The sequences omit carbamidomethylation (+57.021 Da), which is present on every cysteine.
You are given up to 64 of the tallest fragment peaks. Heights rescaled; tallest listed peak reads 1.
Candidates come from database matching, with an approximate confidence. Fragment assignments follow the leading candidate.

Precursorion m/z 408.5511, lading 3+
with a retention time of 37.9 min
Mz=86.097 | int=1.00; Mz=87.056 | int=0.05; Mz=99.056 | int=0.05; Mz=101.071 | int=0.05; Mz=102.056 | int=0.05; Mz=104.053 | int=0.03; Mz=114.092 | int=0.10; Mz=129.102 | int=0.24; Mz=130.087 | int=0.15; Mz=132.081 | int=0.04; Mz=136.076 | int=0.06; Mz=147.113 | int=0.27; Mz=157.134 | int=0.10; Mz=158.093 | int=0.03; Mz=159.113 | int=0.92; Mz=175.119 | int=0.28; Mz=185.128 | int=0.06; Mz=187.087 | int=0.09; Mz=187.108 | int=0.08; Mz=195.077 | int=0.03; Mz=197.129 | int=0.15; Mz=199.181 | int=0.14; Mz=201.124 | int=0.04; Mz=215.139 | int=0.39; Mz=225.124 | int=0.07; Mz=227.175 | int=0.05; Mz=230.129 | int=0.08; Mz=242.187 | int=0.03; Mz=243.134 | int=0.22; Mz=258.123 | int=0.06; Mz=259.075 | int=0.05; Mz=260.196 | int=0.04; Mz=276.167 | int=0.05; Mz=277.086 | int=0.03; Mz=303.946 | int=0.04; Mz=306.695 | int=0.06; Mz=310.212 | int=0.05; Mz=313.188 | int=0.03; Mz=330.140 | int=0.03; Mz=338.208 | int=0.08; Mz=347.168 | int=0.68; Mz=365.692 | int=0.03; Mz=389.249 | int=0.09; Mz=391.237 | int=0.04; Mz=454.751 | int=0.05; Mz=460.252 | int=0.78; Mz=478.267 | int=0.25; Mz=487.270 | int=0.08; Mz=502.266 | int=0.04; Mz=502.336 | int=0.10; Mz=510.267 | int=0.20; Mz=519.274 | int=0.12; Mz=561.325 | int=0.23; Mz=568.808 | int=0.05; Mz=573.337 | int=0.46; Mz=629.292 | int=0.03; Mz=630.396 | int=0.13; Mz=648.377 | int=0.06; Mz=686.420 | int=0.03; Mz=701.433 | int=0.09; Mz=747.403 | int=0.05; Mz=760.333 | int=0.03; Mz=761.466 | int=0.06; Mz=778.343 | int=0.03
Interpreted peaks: 147.113 is y1 +K, 260.196 is y2 +I, 391.237 is y3 +M, 648.377 is y5 +KE, 761.466 is y6 +L, 454.751 is y7++ +M[Oxidation], 519.274 is y8++ +E, 568.808 is y9++ +V, 187.108 is b2 +SV, 129.102 is y1-H2O, 130.087 is y1-NH3, 242.187 is y2-H2O, 502.266 is y4-H2O, 487.270 is y8-CH4SO++, 510.267 is y8-H2O++, 159.113 is a2, 86.097 is Imm-L/I, 102.056 is Imm-E, 104.053 is Imm-M
Proposed peptide: SVEM[Oxidation]LKEMIK, 0.99
Precursor mass error: +1.1 ppm | Cleavages seen: 8 of 9 | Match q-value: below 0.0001 | Taxon: Mus musculus | Neutral mass: 1222.631 Da | Order taken from the database: K6-E7

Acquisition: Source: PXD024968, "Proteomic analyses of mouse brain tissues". Species of origin: Mus musculus. Peptides were produced with trypsin as the protease. The instrument in this experiment was Q Exactive HF; ions were fragmented by HCD.